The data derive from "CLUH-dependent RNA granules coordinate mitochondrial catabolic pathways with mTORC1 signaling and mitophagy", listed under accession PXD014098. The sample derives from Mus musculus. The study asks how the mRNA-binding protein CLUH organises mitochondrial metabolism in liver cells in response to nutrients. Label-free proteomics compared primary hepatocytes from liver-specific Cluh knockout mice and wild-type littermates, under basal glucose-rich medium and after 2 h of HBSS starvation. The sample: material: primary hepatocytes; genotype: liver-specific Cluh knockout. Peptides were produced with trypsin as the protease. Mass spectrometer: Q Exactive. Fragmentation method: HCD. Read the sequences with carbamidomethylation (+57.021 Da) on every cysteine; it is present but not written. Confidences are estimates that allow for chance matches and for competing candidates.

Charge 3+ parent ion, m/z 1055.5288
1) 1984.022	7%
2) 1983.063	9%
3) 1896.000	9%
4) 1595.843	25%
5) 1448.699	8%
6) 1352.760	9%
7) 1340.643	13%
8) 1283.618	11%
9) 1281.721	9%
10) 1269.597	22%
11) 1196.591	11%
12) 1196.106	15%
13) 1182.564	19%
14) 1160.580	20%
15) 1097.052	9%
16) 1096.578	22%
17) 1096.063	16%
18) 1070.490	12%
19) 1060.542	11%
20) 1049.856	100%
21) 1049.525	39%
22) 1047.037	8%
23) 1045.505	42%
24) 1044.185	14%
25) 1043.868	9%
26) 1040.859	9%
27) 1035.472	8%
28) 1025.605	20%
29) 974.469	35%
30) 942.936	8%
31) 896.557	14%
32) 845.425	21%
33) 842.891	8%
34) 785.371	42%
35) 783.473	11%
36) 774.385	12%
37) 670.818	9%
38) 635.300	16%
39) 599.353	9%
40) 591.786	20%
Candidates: {"IRSIEALLEAGQAQDTQASHAEANQQQTR": "99%"}
Chemical formula: C129H214N44O49 | Calculated monoisotopic mass: 3163.5606 Da | Precursor error: +1.2 ppm | Share of listed intensity explained: 83% | Backbone bonds with an ion: 15 of 28 | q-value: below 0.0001 | Order not fixed by the main ion series: I1-E5, A6-L7, A10-Q12, T16-Q17, N24-R29
What each peak is:
774.385,y6
845.425,y7
974.469,y8
1045.505,y9
1182.564,y10
591.786,y10++
1269.597,y11
635.300,y11++
1340.643,y12
670.818,y12++
785.371,y14++
842.891,y15++
1070.490,y20++
1283.618,y24++
599.353,b5
783.473,b7
896.557,b8
1025.605,b9
1281.721,b12
1352.760,b13
1595.843,b15
1896.000,b18
1060.542,b20++
1096.063,b21++
1160.580,b22++
1196.106,b23++
1049.525,p-H2O+++
1049.856,p-NH3+++